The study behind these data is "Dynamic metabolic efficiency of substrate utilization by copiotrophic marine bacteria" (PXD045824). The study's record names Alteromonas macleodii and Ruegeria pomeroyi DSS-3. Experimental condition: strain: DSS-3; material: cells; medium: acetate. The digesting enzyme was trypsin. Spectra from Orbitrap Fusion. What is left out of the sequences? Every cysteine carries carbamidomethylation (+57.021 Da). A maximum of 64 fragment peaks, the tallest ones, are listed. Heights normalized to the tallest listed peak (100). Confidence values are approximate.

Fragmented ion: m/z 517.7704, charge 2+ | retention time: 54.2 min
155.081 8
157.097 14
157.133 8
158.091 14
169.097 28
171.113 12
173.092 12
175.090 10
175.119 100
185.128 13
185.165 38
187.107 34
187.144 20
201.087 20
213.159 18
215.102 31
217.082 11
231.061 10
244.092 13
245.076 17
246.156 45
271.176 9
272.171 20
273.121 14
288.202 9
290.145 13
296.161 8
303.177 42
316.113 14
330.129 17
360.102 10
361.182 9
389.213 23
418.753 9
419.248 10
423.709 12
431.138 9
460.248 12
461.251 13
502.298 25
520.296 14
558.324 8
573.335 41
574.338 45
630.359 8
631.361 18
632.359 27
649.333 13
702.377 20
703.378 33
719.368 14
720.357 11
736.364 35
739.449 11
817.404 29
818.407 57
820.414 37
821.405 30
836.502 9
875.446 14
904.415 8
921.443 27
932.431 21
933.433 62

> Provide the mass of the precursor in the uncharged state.
By the relation M = (m/z − 1.00728) × 2, M is 1033.526 Da.

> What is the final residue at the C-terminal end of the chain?
Residue: arginine (R).

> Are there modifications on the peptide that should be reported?
Negative.

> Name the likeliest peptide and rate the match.
* LGQSETMLR: 99%

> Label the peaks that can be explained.
175.12 (y1), 736.36 (y6), 921.44 (y8), 520.30 (y4), 158.09 (y1-NH3), 649.33 (y5), 171.11 (b2), 423.71 (y7-H2O²⁺), 419.25 (y3), 288.20 (y2), 271.18 (a3), 904.42 (y8-NH3)

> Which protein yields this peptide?
TPR domain protein (SPO3093, Q5LNW0, Ruegeria pomeroyi), residues 101 to 109.